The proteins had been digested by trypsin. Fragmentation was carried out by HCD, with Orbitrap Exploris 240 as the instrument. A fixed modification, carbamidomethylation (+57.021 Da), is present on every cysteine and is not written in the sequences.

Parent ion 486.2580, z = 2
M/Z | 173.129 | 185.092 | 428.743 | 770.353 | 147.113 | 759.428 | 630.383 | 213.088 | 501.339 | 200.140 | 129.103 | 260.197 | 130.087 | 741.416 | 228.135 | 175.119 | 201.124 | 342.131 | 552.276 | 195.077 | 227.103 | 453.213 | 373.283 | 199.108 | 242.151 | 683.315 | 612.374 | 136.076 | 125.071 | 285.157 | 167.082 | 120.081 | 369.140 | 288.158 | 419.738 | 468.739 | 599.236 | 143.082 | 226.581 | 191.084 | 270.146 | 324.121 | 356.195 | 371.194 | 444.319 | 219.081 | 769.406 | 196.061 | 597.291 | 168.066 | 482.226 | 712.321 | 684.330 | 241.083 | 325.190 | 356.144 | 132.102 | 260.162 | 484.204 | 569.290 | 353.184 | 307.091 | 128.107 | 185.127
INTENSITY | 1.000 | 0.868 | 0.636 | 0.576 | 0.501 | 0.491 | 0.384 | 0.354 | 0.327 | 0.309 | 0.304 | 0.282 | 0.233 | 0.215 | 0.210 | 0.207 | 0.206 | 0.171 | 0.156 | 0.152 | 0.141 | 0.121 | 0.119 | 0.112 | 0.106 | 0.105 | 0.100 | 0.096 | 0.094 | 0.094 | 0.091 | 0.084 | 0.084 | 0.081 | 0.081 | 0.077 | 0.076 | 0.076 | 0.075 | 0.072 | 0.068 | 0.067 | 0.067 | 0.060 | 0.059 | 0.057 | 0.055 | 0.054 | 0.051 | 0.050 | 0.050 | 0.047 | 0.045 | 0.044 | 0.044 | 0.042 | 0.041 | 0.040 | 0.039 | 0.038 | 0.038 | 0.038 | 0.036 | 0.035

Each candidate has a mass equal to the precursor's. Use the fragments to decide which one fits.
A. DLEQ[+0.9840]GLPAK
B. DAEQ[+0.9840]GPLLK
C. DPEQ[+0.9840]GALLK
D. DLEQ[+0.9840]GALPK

C: DPEQ[+0.9840]GALLK. Matching b and y ions: 2 for A, 6 for B, 12 for C and 2 for D.

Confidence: 99%
Fragment ions:
- 147.113: y1
- 260.197: y2
- 373.283: y3
- 444.319: y4
- 501.339: y5
- 630.383: y6
- 759.428: y7
- 428.743: y8++
- 213.088: b2
- 342.131: b3
- 599.236: b6
- 712.321: b7
- 129.103: y1-H2O
- 130.087: y1-NH3
- 741.416: y7-H2O
- 419.738: y8-H2O++
- 195.077: b2-H2O
- 324.121: b3-H2O
- 185.092: a2
- 185.127: internal-AL
- 199.108: internal-PE-CO
- 227.103: internal-PE
- 242.151: internal-GAL
- 356.144: internal-PEQ[+0.9840]
- 371.194: internal-Q[+0.9840]GAL
- 484.204: internal-PEQ[+0.9840]GA
- 597.291: internal-PEQ[+0.9840]GAL